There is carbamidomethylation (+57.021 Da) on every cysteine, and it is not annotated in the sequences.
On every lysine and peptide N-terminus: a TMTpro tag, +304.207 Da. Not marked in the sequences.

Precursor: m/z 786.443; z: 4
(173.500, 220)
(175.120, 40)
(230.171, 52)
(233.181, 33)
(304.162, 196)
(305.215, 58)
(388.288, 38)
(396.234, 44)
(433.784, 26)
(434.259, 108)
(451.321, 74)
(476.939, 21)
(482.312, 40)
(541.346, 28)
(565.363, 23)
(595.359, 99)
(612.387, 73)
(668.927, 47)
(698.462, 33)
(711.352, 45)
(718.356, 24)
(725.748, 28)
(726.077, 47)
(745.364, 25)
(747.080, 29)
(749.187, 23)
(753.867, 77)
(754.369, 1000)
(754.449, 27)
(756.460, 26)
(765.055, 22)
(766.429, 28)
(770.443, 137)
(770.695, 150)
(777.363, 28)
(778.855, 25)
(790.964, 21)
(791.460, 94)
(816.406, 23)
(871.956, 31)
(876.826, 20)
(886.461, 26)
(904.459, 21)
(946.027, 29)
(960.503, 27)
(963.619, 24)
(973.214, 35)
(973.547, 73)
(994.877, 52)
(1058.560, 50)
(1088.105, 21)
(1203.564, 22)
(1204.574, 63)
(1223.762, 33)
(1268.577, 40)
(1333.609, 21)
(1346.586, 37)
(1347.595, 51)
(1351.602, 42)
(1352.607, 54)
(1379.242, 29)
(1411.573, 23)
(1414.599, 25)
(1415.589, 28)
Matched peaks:
451.321: y1 +K
1223.762: y5
612.387: y5²⁺
668.927: y6²⁺ +L
790.964: y8²⁺ +ED
434.259: b1 +E
963.619: b3 +PK
482.312: b3²⁺
595.359: b5²⁺ +PE
960.503: b11²⁺
770.443: p-CH4SO⁴⁺
305.215: whole tag
770.695: p-CH4SO⁴⁺ 13C
Peptide: EPKPEPM(+15.99)EEDLPENKK
Probability correct: 90%
Other contenders: none found
Chemical formula: C114[13C]28H232N24[15N]8O43S | Calculated monoisotopic mass: 3141.7374 Da | Explained intensity: 22% | Backbone bonds with an ion: 7 of 15 | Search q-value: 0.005 | Taxon: Mus musculus | Stretches of unproven order: P2-K3, P4-E5, P6-E8, E9-D10, P12-K15

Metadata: The sample was prepared from Mus musculus. Proteins were proteolysed with trypsin. Note that the data were acquired on Orbitrap Fusion with HCD fragmentation.